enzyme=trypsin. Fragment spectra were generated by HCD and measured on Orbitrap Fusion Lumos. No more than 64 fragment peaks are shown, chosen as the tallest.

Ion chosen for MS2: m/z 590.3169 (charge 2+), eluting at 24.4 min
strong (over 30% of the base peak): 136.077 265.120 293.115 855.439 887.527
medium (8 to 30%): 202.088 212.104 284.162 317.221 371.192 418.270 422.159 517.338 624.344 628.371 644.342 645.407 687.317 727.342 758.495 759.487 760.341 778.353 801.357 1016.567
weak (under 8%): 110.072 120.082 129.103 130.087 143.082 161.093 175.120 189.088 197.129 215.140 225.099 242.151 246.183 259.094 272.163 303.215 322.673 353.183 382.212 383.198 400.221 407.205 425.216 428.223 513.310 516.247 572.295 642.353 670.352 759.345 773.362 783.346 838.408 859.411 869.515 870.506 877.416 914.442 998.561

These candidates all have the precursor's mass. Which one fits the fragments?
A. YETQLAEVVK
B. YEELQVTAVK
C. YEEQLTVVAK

B. For the b and y ions, the match counts are 4 for A, 8 for B and 6 for C.

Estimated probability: 99%
Ion assignments:
Imm-Y: 136.077
a2: 265.120
y8: 887.527
b2: 293.115
y4: 418.270
y9: 1016.567
y5: 517.338
b3: 422.159
y3: 317.221
y6-NH3: 628.371
y1-H2O: 129.103
internal-EE: 259.094
y2: 246.183
internal-LQ: 242.151
y1-NH3: 130.087
y8-H2O: 869.515
y8-NH3: 870.506
y9-H2O: 998.561
internal-VTA: 272.163
internal-QVTA: 400.221
Further peaks fit a co-eluting peptide: HSTVFDNLPNPEDRK, 3+, precursor 590.29. Ions: b2 225.099, y2 303.215, b4 425.216, y5 644.342, b6 687.317, b7 801.357, y7 855.439, b8 914.442